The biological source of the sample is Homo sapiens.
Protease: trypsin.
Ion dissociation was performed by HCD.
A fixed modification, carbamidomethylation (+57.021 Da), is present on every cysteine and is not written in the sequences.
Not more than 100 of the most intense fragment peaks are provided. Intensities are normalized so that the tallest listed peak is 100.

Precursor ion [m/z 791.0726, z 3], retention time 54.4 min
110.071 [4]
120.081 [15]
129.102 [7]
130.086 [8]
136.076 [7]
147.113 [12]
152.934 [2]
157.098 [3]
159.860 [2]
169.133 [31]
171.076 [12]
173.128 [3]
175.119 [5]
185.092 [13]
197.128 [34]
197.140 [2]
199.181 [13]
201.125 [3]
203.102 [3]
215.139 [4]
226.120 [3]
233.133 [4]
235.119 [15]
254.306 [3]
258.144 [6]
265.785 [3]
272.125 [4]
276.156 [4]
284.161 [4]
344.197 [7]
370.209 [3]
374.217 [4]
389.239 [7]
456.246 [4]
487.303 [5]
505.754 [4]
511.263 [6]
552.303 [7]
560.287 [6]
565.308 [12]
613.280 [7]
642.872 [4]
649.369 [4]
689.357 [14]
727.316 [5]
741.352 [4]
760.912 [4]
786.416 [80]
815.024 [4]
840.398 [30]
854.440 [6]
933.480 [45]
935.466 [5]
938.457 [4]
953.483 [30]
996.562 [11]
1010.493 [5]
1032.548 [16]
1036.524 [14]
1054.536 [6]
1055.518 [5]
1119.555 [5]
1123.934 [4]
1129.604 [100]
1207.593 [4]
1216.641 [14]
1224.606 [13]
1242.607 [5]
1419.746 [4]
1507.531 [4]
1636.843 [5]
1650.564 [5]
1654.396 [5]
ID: VDNHFNLLTTSPVFPHYIEK
Confidence: very high, 99%
Modifications: none
Mass error: -2.0 ppm
Precursor neutral mass: 2370.196 Da
Stretches of unproven order: V1-F5
Identified fragments:
147.113 → y1
276.156 → y2
389.239 → y3
552.303 → y4
689.357 → y5
786.416 → y6
933.480 → y7
1032.548 → y8
1129.604 → y9
565.308 → y9²⁺
1216.641 → y10
613.280 → b5
727.316 → b6
840.398 → b7
953.483 → b8
1054.536 → b9
1242.607 → b11
129.102 → y1-H2O
130.086 → y1-NH3
258.144 → y2-H2O
935.466 → b8-H2O
1036.524 → b9-H2O
1224.606 → b11-H2O
157.098 → internal-SP-CO
169.133 → internal-PV-CO
185.092 → internal-SP
197.128 → internal-PV
203.102 → internal-TT
215.139 → internal-LT
235.119 → internal-PH
284.161 → internal-SPV
344.197 → internal-PVF
511.263 → internal-PHYI
110.071 → Imm-H
120.081 → Imm-F
136.076 → Imm-Y